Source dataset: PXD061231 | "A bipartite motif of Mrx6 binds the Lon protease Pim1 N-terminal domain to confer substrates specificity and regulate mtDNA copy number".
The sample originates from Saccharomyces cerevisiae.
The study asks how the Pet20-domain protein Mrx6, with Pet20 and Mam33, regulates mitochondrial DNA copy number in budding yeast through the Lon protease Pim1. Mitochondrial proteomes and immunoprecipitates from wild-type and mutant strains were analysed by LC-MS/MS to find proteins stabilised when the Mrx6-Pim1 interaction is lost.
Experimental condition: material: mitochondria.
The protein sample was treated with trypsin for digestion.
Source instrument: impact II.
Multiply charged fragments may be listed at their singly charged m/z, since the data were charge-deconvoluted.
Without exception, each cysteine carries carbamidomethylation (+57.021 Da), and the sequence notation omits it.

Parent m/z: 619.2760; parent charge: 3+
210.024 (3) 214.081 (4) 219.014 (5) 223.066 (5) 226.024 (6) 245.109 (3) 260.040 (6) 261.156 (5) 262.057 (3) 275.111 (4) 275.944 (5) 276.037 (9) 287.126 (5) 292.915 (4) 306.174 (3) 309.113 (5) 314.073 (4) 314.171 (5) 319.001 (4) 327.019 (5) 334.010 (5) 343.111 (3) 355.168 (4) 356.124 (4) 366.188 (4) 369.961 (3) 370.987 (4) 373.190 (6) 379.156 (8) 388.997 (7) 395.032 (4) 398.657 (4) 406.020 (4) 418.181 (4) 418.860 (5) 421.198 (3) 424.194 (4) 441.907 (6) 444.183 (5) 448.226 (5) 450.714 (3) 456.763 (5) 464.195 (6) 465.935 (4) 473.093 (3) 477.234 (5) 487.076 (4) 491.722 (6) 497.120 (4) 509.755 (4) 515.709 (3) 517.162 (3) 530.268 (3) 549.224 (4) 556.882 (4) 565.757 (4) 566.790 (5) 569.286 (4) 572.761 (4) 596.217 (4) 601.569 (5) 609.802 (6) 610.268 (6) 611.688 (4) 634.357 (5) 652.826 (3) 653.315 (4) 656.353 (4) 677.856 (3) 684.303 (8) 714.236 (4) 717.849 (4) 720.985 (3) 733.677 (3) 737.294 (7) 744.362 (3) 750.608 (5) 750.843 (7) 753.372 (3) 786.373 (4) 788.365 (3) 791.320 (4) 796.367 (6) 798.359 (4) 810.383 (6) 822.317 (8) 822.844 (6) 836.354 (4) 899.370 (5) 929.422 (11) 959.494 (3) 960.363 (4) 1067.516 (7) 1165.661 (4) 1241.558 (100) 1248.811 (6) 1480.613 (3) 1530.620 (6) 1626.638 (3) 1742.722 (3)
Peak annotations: 261.156 (y2 +NK) | 684.303 (y5 +YME) | 1742.722 (y14) | 1626.638 (y13-17)
Best match: LVNGHCEFTNYMENK
Reliability: 0.90
Mods: only the fixed ones | Elemental formula: C79H118N22O26S2 | Precursor mass error: +1.8 ppm | Cleavages seen: 3 of 14 | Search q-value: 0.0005 | Source protein: Mitochondrial COX1 translation regulator PET309 (PET309, P32522) | Location: 193-207 | Precursor neutral mass: 1854.806 Da